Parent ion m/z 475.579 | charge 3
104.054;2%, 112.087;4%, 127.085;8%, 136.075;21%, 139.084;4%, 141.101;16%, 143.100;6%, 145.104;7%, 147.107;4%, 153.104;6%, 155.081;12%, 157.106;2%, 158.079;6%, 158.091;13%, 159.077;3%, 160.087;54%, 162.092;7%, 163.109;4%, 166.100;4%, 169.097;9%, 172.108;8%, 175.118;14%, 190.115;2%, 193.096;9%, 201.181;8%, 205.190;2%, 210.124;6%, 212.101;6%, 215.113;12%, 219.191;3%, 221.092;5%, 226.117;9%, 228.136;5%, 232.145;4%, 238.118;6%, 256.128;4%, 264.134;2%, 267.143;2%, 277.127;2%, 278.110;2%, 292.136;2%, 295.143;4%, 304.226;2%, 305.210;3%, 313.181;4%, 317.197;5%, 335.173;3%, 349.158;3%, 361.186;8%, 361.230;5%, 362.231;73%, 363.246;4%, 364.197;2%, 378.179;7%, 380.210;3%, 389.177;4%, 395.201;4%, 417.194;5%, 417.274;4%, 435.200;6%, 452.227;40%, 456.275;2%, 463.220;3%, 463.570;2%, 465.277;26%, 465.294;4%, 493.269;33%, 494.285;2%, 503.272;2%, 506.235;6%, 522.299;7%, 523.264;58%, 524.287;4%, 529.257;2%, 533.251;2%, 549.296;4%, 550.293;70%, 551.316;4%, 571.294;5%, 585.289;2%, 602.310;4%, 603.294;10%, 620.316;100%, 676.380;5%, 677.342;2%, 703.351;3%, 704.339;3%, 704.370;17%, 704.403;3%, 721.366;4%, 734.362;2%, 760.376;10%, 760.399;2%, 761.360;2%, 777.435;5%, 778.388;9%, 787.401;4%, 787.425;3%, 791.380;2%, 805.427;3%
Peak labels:
m/z 175.118: y1 +R
m/z 232.145: y2 +G
m/z 395.201: y3 +Y
m/z 452.227: y4 +G
m/z 523.264: y5 +A
m/z 620.316: y6 +P
m/z 721.366: y7 +T
m/z 361.186: y7++
m/z 778.388: y8 +G
m/z 362.231: b1 +(itraq8)-G
m/z 493.269: b2 +M
m/z 550.293: b3 +G
m/z 704.370: b5 +PG
m/z 805.427: b6 +T
m/z 158.091: y1-NH3
m/z 215.113: y2-NH3
m/z 378.179: y3-NH3
m/z 435.200: y4-NH3
m/z 506.235: y5-NH3
m/z 603.294: y6-NH3
m/z 703.351: y7-H2O
m/z 704.339: y7-NH3
m/z 760.376: y8-H2O
m/z 761.360: y8-NH3
m/z 787.401: b6-H2O
m/z 465.277: a2
m/z 522.299: a3
m/z 676.380: a5
m/z 127.085: internal-GP-CO
m/z 141.101: internal-PA-CO
m/z 155.081: internal-GP
m/z 159.077: internal-GT
m/z 169.097: internal-PA
m/z 193.096: internal-GY-CO
m/z 221.092: internal-GY
m/z 226.117: internal-PAG
m/z 238.118: internal-PGT-H2O
m/z 256.128: internal-PGT
m/z 104.054: immonium M
m/z 112.087: immonium R-NH3
m/z 136.075: immonium Y
Proposed peptides:
1. (itraq8)-GMGPGTPAGYGR (0.99)
Monoisotopic mass: 1423.7185 Da
Explained intensity: 71%
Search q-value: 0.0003
From protein: Splicing factor, proline- and glutamine-rich (Sfpq, Q8VIJ6)
Position in protein: 674-685
Species: Mus musculus
Measured neutral mass: 1423.715 Da
Stretches of unproven order: none

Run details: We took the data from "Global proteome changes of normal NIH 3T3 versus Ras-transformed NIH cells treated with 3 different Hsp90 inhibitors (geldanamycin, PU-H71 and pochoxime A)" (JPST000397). The origin of the sample is Mus musculus. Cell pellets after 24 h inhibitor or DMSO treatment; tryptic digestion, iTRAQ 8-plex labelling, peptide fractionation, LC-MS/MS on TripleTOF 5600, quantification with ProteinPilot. Conditions of this sample: material: cultured fibroblast cells; time: 24 h treatment; medium: DMEM with 10% fetal bovine serum; mixed in run: normal NIH-3T3 and Ras-transformed NIH-3T3 cells treated with vehicle (DMSO), geldanamycin, PU-H71 or pochoxime A. The peptides come from proteins digested with trypsin. The experiment used TripleTOF 5600 as its mass spectrometer.